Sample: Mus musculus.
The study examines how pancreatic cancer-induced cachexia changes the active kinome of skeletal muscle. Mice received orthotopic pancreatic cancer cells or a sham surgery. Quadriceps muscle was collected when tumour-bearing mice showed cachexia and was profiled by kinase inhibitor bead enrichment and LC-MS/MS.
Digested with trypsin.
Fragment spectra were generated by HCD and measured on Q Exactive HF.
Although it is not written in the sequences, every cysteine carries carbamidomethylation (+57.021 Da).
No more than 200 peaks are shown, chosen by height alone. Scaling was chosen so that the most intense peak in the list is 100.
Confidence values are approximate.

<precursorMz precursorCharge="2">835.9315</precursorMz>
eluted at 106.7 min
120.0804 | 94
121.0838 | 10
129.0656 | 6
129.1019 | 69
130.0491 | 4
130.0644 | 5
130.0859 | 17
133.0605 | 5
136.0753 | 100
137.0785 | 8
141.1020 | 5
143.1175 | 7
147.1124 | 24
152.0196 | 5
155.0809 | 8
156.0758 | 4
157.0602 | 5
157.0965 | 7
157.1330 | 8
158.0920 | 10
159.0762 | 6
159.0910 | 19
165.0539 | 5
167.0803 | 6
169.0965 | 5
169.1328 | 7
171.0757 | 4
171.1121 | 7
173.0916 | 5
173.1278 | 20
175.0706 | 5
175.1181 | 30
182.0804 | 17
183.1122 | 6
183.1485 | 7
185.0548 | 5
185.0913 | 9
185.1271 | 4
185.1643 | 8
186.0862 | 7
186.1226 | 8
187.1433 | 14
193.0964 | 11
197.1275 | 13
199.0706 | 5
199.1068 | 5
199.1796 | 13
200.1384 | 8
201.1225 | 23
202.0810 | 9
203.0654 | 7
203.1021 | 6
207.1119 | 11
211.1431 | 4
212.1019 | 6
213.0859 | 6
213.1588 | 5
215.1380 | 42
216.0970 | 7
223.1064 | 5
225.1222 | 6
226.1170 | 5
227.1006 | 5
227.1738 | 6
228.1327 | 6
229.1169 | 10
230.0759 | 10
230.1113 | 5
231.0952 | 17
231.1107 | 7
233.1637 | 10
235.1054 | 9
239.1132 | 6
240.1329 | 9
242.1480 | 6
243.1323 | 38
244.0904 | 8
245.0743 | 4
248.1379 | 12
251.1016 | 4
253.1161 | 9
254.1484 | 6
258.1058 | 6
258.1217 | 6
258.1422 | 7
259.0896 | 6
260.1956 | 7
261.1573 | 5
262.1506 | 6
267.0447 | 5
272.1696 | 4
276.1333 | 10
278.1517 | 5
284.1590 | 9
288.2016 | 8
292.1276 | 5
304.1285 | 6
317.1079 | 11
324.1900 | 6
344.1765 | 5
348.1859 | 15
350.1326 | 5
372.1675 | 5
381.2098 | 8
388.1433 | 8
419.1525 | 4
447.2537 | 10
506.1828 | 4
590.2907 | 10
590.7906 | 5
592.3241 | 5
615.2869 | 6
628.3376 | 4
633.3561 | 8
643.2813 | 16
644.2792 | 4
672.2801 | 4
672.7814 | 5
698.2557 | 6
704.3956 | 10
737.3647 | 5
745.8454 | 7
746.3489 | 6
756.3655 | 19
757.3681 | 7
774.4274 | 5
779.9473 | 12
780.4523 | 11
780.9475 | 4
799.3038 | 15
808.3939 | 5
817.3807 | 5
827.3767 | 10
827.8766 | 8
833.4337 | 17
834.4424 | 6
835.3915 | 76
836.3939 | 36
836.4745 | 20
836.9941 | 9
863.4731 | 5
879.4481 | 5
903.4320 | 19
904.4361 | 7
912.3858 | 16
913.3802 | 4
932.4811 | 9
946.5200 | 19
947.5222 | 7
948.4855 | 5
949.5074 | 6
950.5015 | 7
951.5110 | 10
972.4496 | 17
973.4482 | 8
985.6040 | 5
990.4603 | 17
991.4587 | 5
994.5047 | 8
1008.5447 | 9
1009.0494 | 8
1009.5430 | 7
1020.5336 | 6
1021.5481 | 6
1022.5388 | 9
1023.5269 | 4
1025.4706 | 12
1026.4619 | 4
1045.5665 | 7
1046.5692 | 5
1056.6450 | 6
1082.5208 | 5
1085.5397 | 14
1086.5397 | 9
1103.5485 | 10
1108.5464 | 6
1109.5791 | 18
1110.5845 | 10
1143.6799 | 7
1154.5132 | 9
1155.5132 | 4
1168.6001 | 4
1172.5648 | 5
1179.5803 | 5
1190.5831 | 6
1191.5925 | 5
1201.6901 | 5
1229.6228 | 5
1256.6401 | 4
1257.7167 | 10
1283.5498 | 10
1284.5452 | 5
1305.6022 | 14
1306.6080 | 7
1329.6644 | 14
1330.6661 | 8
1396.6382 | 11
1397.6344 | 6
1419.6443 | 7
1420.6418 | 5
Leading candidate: ELVGYYIEASVVGSGK 0.99
Modifications: none
Theoretical neutral mass: 1669.8563 Da
Error: -4.7 ppm
Share of listed intensity explained: 24%
Backbone bonds with an ion: 10 of 15
Species: Mus musculus
Residues whose order the peaks leave open: E1-L2, G4-Y5, S10-V11, G13-G15
Ions assigned: y1+ (147.1124) | y4+ (348.1859) | y5+ (447.2537) | y7+ (633.3561) | y8+ (704.3956) | y9+ (833.4337) | y10+ (946.5200) | y11+ (1109.5791) | y13+ (1329.6644) | b2+ (243.1323) | y1-H2O+ (129.1019) | y1-NH3+ (130.0859) | y2-H2O+ (186.1226) | b2-H2O+ (225.1222) | b3-H2O+ (324.1900) | b4-H2O+ (381.2098) | a2+ (215.1380) | internal-GSG (202.0810) | internal-ASV-H2O (240.1329) | internal-ASV (258.1422) | imm(Y) (136.0753) | imm(Y) isotope (137.0785) | y9+ isotope (834.4424) | y10+ isotope (947.5222) | y11+ isotope (1110.5845) | y13+ isotope (1330.6661)